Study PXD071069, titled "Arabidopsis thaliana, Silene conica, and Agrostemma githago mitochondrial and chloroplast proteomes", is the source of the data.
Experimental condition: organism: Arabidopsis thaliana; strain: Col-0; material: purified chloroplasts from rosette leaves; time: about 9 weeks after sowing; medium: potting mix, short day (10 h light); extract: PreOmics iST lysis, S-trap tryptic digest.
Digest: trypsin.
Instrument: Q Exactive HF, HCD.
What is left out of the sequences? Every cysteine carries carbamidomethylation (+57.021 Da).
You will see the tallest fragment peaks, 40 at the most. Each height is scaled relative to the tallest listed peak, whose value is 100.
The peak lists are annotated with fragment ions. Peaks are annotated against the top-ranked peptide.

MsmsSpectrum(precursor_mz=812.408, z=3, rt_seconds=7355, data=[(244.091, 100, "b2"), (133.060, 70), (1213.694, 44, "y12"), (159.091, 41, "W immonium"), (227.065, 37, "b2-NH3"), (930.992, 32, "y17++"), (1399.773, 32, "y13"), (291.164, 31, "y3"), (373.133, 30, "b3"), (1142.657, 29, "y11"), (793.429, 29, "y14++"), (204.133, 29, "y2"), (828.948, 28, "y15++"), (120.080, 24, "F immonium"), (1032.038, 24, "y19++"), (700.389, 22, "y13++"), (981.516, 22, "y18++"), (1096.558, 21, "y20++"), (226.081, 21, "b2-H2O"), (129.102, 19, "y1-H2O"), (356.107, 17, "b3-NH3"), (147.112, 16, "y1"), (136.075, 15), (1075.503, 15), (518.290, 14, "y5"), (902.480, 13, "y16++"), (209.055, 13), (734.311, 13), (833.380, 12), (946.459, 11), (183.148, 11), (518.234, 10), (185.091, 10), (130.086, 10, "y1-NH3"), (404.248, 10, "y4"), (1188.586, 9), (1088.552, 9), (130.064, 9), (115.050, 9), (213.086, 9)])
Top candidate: DQETTGFAWWAGNARLINLSGK
Estimated probability: 99%
Other possibilities: n/a
Modifications: none | Elemental formula: C109H163N31O33 | Monoisotopic mass: 2434.2030 Da | Share of listed intensity explained: 76% | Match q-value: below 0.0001 | Precursor neutral mass: 2434.202 Da | Order not fixed by the main ion series: D1-Q2, G12-I17